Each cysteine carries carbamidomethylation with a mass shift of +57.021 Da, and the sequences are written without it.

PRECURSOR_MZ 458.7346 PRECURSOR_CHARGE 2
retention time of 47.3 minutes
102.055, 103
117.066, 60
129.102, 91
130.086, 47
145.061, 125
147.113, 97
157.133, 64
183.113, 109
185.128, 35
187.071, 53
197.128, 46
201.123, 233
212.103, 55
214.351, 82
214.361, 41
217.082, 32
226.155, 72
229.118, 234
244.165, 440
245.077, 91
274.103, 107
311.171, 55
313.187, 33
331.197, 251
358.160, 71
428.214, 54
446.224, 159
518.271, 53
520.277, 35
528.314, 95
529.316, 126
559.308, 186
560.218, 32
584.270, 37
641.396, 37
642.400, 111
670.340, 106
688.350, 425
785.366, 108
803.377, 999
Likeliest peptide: IDELDSPK, 99%
PTMs: none
Calculated monoisotopic mass: 915.4549 Da
Error: -0.3 ppm
Share of listed intensity explained: 74%
Precursor neutral mass: 915.455 Da
Order not shown by the fragments: none
Explained peaks: 147.113 y1; 244.165 y2; 331.197 y3; 446.224 y4; 559.308 y5; 688.350 y6; 803.377 y7; 229.118 b2; 358.160 b3; 129.102 y1-H2O; 130.086 y1-NH3; 226.155 y2-H2O; 313.187 y3-H2O; 428.214 y4-H2O; 670.340 y6-H2O; 785.366 y7-H2O; 201.123 a2; 217.082 internal DE-CO; 245.077 internal DE; 102.055 imm. E

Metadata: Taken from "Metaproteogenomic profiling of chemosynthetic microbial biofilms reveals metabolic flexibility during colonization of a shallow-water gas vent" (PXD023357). Recorded for this sample: organism: microbial mat metagenome (Epsilon- and Gammaproteobacteria); material: filamentous microbial biofilm; setting: shallow-water marine gas vent, about 3 m depth; extract: total protein, Laemmli buffer and urea, in-gel trypsin digest; method: label-free nanoLC-MS/MS, C18, Q Exactive HF, data-dependent acquisition. Proteolytic enzyme: trypsin.